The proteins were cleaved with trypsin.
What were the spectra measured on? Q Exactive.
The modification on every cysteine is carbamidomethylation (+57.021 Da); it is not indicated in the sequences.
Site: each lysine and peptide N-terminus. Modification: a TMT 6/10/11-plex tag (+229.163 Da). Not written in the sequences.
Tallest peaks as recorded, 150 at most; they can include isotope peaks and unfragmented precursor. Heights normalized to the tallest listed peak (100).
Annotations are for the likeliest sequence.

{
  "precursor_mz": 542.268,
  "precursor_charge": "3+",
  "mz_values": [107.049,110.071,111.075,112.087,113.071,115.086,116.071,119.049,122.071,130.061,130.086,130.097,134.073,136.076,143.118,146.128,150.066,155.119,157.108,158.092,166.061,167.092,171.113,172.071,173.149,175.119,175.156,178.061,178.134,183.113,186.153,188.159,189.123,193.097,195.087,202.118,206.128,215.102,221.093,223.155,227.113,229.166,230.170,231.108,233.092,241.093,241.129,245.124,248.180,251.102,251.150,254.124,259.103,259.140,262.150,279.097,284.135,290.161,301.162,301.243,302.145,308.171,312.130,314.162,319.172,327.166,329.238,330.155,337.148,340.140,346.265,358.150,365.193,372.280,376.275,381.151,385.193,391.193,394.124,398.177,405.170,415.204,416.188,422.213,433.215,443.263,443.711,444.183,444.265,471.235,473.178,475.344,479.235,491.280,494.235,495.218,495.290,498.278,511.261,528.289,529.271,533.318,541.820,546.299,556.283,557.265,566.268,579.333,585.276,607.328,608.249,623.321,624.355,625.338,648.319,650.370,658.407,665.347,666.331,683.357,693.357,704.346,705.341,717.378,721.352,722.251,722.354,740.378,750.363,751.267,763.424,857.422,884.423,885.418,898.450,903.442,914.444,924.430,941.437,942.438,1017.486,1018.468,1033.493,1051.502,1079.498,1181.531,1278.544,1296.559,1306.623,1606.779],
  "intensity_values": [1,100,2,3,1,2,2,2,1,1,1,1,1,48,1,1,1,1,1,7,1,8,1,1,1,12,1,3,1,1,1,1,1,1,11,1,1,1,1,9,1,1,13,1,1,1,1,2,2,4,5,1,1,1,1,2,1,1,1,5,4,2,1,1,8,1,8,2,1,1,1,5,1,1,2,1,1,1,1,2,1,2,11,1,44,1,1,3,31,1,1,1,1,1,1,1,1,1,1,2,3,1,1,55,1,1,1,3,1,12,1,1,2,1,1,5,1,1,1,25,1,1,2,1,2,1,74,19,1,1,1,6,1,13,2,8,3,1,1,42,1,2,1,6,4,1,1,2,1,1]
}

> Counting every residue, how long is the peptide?
A total of 12 residues.

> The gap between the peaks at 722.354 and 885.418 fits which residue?
The gap is 163.064, which matches tyrosine (Y), residue mass 163.063.

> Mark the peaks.
110.071 [imm(H)]; 111.075 [imm(H) iso1]; 112.087 [imm(R-NH3)]; 136.076 [imm(Y)]; 157.108 [y1-H2O]; 158.092 [y1-NH3]; 167.092 [int. GH-CO]; 172.071 [int. NG]; 175.119 [y1]; 193.097 [int. YG-CO]; 195.087 [int. GH]; 221.093 [int. YG]; 223.155 [int. HI-CO]; 230.170 [tag ion]; 241.093 [int. NGS-H2O]; 245.124 [y2-NH3]; 251.102 [int. DY-CO]; 251.150 [int. HI]; 259.103 [int. NGS]; 262.150 [y2]; 279.097 [int. DY]; 301.162 [y3-H2O]; 301.243 [a1]; 302.145 [y3-NH3]; 308.171 [int. GHI]; 319.172 [y3]; 329.238 [b1]; 358.150 [int. YGH]; 365.193 [int. HIN]; 394.124 [int. DYD]; 415.204 [y4-H2O]; 416.188 [y4-NH3]; 422.213 [int. GHIN]; 433.215 [y4]; 443.711 [y8-NH3++]; 444.265 [b2]; 471.235 [int. YGHI]; 473.178 [int. DYGH]; 528.289 [y5-H2O]; 529.271 [y5-NH3]; 546.299 [y5]; 579.333 [a3]; 607.328 [b3]; 665.347 [y6-H2O]; 666.331 [y6-NH3]; 683.357 [y6]; 704.346 [b4-H2O]; 722.354 [b4]; 740.378 [y7]; 857.422 [a5]; 885.418 [b5]; 903.442 [y8]; 914.444 [a6]; 924.430 [b6-H2O]; 942.438 [b6]; 1018.468 [y9]; 1051.502 [a7]; 1079.498 [b7]; 1181.531 [y10]; 1278.544 [y11-H2O]; 1296.559 [y11]; 1306.623 [b9]

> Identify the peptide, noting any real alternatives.
VDYDYGHINGSR, 99%

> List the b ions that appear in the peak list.
b1, b2, b3, b4, b5, b6, b7 and b9.

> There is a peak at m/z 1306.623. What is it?
mz=1306.623; ion=b9; description=the first 9 residues (VDYDYGHIN), charge 1+